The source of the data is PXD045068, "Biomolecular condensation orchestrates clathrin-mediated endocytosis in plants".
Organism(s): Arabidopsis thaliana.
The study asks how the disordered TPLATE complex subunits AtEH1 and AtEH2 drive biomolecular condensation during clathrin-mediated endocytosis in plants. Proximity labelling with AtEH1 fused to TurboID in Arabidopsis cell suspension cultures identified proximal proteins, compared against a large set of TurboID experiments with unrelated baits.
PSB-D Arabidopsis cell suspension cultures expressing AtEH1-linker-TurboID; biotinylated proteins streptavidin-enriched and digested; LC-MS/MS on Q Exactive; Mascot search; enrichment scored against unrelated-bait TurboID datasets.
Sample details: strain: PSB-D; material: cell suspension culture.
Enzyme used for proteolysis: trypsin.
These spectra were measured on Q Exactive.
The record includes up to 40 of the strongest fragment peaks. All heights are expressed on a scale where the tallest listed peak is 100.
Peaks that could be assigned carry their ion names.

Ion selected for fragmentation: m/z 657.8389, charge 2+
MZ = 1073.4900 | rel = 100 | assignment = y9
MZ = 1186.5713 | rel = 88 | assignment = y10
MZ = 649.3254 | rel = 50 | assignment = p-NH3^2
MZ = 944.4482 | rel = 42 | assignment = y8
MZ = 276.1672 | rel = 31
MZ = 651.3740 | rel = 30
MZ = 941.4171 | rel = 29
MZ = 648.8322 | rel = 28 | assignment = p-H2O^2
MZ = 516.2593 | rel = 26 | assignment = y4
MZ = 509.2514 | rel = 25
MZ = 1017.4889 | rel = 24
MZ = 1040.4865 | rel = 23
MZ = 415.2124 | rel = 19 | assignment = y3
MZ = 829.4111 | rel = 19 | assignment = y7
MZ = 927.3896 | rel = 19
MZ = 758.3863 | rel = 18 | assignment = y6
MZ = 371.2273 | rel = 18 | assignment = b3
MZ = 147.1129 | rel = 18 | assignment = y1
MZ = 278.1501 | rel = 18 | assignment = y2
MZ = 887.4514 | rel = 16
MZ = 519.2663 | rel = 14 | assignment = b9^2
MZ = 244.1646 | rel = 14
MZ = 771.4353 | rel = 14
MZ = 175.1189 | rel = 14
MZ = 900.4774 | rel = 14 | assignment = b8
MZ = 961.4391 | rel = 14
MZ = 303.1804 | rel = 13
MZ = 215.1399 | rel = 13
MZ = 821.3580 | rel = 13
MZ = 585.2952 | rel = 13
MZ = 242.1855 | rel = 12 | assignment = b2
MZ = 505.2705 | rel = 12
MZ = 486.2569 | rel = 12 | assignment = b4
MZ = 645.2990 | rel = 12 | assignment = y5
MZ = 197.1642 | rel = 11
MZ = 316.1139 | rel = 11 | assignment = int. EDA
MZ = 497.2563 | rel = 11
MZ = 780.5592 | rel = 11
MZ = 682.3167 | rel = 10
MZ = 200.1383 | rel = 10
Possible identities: {"KLEDAIETHMK": "99%"}
Formula: C56H95N15O19S
Intensity explained: 59%
Backbone bonds with an ion: 10 of 10
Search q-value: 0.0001
Precursor neutral mass: 1313.663 Da
Stretches of unproven order: none